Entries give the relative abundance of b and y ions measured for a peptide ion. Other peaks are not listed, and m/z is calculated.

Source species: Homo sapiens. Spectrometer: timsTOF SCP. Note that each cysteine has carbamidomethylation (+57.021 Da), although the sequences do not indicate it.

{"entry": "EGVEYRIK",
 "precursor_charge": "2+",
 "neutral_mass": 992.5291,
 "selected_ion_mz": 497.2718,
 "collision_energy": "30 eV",
 "productMz": [286.140,415.182,416.298,579.361,708.404,734.347,807.472,864.494],
 "intensity": [24,26,37,54,100,25,29,16],
 "ann": ["b3","b4","y3","y4","y5","b6","y6","y7"]}

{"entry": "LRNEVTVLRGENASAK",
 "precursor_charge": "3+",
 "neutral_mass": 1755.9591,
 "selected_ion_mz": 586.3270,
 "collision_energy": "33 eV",
 "productMz": [357.201,490.262,612.346,619.305,634.359,676.326,691.381,713.394,726.900,770.416,805.934,812.462,822.445,832.427,1044.580],
 "intensity": [61,43,59,30,100,23,76,67,73,69,51,34,22,44,64],
 "ann": ["b6^2","y5","b5","y6","b11^2","y7","b12^2","b6","b13^2","b14^2","b15^2","b7","y15^2","y8","y10"]}

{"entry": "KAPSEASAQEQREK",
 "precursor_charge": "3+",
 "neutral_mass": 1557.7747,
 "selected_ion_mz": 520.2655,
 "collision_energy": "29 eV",
 "productMz": [584.304,631.802,642.321,671.336,680.329,817.416,870.432,1046.522,1262.597],
 "intensity": [55,91,30,62,100,34,23,43,34],
 "ann": ["b6","y11^2","b12^2","b7","y12^2","y6","b9","y9","y11"]}

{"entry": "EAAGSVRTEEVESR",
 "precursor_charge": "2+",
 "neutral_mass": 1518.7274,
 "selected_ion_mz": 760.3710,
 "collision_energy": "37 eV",
 "productMz": [490.262,619.305,671.347,772.395,901.437,1030.480,1129.548,1258.591],
 "intensity": [75,100,72,23,61,56,31,83],
 "ann": ["y4","y5","b7","b8","b9","b10","b11","b12"]}

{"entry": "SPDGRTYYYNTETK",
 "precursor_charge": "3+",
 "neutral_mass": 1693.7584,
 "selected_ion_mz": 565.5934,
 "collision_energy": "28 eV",
 "productMz": [248.160,377.203,389.180,470.712,478.251,513.242,592.294,614.289,698.331,755.357,755.844,774.834,777.353,804.370,918.420,940.416],
 "intensity": [32,31,47,47,100,33,59,29,50,40,91,29,37,53,32,27],
 "ann": ["y2","y3","b7^2","b8^2","y4","b5","y5","b6","y11^2","y6","y12^2","b13^2","b7","y13^2","y7","b8"]}

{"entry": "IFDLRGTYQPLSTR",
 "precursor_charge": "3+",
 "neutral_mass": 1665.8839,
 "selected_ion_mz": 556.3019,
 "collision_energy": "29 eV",
 "productMz": [261.160,287.171,351.201,363.199,476.283,483.256,573.336,589.817,645.372,646.359,702.393,703.873,777.407,803.441,966.504,1022.527,1094.563],
 "intensity": [27,99,27,20,36,69,65,55,44,36,37,59,100,41,25,5,78],
 "ann": ["b2","y5^2","y6^2","y3","y4","y8^2","y5","y10^2","b5","y11^2","b6","y12^2","y13^2","b7","b8","y9","b9"]}

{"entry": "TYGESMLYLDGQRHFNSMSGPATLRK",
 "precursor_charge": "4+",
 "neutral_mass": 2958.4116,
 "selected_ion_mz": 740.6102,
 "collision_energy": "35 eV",
 "productMz": [265.118,322.140,451.182,538.214,588.383,669.255,685.436,742.457,829.489,893.960,945.402,1089.547,1146.089],
 "intensity": [51,61,57,22,44,54,39,38,12,100,61,24,68],
 "ann": ["b2","b3","b4","b5","y5","b6","y6","y7","y8","y16^2","b8","y19^2","y20^2"]}